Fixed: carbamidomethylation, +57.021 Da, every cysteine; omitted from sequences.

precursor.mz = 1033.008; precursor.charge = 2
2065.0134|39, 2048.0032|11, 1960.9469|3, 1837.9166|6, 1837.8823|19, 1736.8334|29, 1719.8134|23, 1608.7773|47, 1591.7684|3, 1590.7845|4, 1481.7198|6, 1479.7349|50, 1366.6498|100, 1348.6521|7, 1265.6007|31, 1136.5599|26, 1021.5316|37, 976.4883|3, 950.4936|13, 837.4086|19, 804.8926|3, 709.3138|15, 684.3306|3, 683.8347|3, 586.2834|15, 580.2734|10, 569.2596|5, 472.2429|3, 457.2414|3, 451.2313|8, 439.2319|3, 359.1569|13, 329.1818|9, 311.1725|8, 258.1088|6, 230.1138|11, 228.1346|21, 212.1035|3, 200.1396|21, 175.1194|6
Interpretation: NLTQEITEDALKEEFER (0.99)
Modifications: none; Formula: C88H141N23O34; Share of listed intensity explained: 93%; Cleavages seen: 14 of 16; Stretches of unproven order: N1-L2, F15-E16
Peak labels: y1 175.12 | y3 451.23 | y4 580.27 | y5 709.31 | y6 837.41 | y7 950.49 | y8 1021.53 | y9 1136.56 | y10 1265.60 | y11 1366.65 | y11²⁺ 683.83 | y12 1479.73 | y13 1608.78 | y13²⁺ 804.89 | y14 1736.83 | y15 1837.88 | b2 228.13 | b3 329.18 | b4 457.24 | b5 586.28 | y14-NH3 1719.81 | b3-H2O 311.17 | b4-H2O 439.23 | b5-NH3 569.26 | a2 200.14 | precursor 2065.01 | int. TQ-H2O 212.10 | int. TQ 230.11 | int. QE 258.11 | int. TQE 359.16 | int. LTQE 472.24 | y11²⁺ iso1 684.33

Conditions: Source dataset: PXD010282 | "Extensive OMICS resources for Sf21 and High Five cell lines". Species in the dataset: Spodoptera frugiperda and Trichoplusia ni. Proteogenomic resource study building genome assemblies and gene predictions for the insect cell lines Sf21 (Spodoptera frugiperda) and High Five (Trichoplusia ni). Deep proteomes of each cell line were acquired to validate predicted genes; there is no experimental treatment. Recorded for this sample: strain: High Five; material: cells; extract: tryptic peptides, high pH reversed-phase prefractionated; method: MaxQuant Andromeda peak list, HCD FTMS. Digested with trypsin. The software merged each recognised isotope cluster into one peak at charge 1.